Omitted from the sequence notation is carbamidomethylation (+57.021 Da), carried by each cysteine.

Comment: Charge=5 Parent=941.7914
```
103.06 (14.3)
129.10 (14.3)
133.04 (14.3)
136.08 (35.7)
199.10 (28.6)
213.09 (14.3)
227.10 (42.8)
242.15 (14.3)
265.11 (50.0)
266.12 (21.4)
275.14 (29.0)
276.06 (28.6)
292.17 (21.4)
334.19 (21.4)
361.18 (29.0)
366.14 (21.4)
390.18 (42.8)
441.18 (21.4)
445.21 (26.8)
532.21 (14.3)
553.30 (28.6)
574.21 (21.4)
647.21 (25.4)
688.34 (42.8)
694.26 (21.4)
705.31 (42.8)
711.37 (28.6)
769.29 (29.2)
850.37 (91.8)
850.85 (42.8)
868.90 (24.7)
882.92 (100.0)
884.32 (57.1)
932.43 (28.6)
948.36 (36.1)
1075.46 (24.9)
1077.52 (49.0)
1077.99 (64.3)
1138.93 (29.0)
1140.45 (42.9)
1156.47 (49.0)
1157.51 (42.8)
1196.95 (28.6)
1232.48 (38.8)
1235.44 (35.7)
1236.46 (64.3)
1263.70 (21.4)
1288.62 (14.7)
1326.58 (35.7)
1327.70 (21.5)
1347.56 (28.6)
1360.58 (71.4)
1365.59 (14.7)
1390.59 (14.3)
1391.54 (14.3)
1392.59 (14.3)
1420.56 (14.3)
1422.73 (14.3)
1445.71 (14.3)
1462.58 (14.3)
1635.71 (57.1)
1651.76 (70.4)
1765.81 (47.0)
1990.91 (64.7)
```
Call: YKGFPCRPALGECDLPEYCDGSSGECPPDSYKQDGTM[Oxidation]CER
Chance of being right: 0.90
Alternative assignments: none in contention
Modifications: oxidation on M37
Calculated monoisotopic mass: 4703.9066 Da
Intensity explained: 37%
Bonds covered: 12 of 39
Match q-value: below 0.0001
Residues the ladder does not order: Y1-K2, G3-A9, L10-D14, P16-E17, Y18-C19, G21-C26, P27-D29, S30-Q33, G35-T36, M37-R40
Fragment assignments:
| m/z | ion |
|---|---|
| 882.92 | b15++ |
| 850.37 | y14++ |
| 1651.76 | b14 |
| 1990.91 | b17 |
| 884.32 | y7 |
| 1635.71 | y14-CH4SO |
| 1077.52 | b9 |
| 1157.51 | b19++ |
| 136.08 | imm(Y) |
| 1326.58 | y11-CH4SO |
| 769.29 | y6 |
| 275.14 | b2-NH3 |
| 1138.93 | y20++ |
| 292.17 | b2 |
| 694.26 | y5-H2O |
| 1365.59 | b36+++ |
| 133.04 | imm(C(cam)) |
| 242.15 | int. ALG |
| 1390.59 | y11 |

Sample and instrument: Taxonomy: Sus scrofa domesticus. The study compares the proteome of fresh and frozen-thawed boar spermatozoa taken from the cauda epididymis and from the ejaculate of the same boars, which differ in how well they survive freezing. Four sperm sources (fresh and frozen-thawed, epididymal and ejaculated) were quantified by SWATH with three technical replicates each. Experimental condition: material: spermatozoa. Peptides were generated by digestion with trypsin. The mass spectrometer was TripleTOF 5600.